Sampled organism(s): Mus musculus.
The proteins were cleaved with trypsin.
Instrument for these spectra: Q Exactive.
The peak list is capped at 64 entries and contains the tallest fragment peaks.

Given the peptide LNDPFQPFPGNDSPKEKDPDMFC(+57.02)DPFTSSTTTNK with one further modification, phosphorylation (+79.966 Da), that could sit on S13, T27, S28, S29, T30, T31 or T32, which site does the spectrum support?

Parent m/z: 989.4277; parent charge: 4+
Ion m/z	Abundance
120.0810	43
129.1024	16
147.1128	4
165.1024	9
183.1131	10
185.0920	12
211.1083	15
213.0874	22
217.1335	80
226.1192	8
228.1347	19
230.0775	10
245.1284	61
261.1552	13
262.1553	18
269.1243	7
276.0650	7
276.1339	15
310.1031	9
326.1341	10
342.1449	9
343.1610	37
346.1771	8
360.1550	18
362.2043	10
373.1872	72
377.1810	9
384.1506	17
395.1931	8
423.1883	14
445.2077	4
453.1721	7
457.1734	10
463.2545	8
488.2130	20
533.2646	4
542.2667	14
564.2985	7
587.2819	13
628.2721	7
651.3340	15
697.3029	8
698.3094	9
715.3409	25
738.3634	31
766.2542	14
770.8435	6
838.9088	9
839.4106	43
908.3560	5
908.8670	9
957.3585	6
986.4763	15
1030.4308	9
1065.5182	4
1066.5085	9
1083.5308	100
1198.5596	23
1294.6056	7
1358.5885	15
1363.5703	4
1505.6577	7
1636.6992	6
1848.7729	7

Putting the modification on S13 matches y_8 at 839.4106, y_10 at 1083.5308 and y_11 at 1198.5596; putting it on T27 does not. Looking at y_7 at 738.3634, y_8 at 839.4106 and y_10 at 1083.5308, the match is with S13, not with S28. The site that agrees with y_7 at 738.3634, y_8 at 839.4106 and y_10 at 1083.5308 is S13 and not S29. S13 carries the modification: LNDPFQPFPGNDS(+79.97)PKEKDPDMFC(+57.02)DPFTSSTTTNK.

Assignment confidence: 99%
Peak labels: 120.0810 -> imm(F) | 129.1024 -> y_1-H2O | 147.1128 -> y_1 | 185.0920 -> int. DP-CO | 211.1083 -> b_2-NH3 | 213.0874 -> int. DP | 217.1335 -> int. PF-CO | 226.1192 -> int. QP | 228.1347 -> b_2 | 230.0775 -> int. ND | 245.1284 -> int. PF | 261.1552 -> y_2 | 269.1243 -> int. PGN | 276.0650 -> int. C(+57.02)D | 276.1339 -> int. FQ | 326.1341 -> b_3-NH3 | 343.1610 -> b_3 | 346.1771 -> int. PFT | 360.1550 -> int. DPF | 362.2043 -> y_3 | 373.1872 -> int. PFQ | 384.1506 -> int. PGND | 423.1883 -> b_4-NH3 | 463.2545 -> y_4 | 488.2130 -> int. DPFQ | 533.2646 -> y_10-H2O 2+ | 542.2667 -> y_10 2+ | 564.2985 -> y_5 | 587.2819 -> b_5 | 628.2721 -> int. PFPGND | 651.3340 -> y_6 | 698.3094 -> b_6-NH3 | 715.3409 -> b_6 | 738.3634 -> y_7 | 766.2542 -> int. PDMFC(+57.02)D | 839.4106 -> y_8 | 986.4763 -> y_9 | 1065.5182 -> y_10-H2O | 1066.5085 -> y_10-NH3 | 1083.5308 -> y_10 | 1198.5596 -> y_11 | 1358.5885 -> y_12 | 1505.6577 -> y_13 | 1636.6992 -> y_14 | 1848.7729 -> y_16